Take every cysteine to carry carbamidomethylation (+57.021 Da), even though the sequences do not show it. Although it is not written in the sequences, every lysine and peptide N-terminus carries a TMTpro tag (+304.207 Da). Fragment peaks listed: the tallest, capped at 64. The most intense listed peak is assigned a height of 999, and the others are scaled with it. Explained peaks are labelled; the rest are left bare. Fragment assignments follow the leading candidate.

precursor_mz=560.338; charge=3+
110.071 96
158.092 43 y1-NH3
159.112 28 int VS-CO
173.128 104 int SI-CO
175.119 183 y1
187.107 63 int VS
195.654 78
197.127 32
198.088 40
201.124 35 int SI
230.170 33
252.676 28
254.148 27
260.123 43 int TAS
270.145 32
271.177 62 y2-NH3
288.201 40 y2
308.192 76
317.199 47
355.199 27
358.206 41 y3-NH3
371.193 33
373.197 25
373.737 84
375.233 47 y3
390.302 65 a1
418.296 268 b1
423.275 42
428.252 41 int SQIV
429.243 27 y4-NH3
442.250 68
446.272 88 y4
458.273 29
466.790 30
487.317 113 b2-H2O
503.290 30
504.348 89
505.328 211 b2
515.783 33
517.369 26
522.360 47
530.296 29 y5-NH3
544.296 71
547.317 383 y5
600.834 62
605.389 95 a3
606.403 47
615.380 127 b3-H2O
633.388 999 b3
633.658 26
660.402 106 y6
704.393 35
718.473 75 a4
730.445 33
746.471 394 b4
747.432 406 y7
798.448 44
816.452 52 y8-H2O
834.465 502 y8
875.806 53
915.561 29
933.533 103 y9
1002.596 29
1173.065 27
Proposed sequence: ISQIVSSITASLR, probability 0.99
Calculated mass: 1677.9950 Da
Matched intensity: 76%
Backbone bonds with an ion: 12 of 12
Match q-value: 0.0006

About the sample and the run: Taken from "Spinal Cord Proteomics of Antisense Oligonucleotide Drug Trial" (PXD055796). Taxon: Homo sapiens. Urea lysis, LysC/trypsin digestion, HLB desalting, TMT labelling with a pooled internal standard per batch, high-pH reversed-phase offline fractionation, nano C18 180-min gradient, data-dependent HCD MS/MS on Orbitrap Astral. Experimental condition: run type: fraction series; material: spinal cord tissue; extract: high-pH reversed-phase peptide fraction; fraction: 54. The protease here was trypsin. Tandem mass spectra were obtained on Orbitrap Astral by means of HCD fragmentation.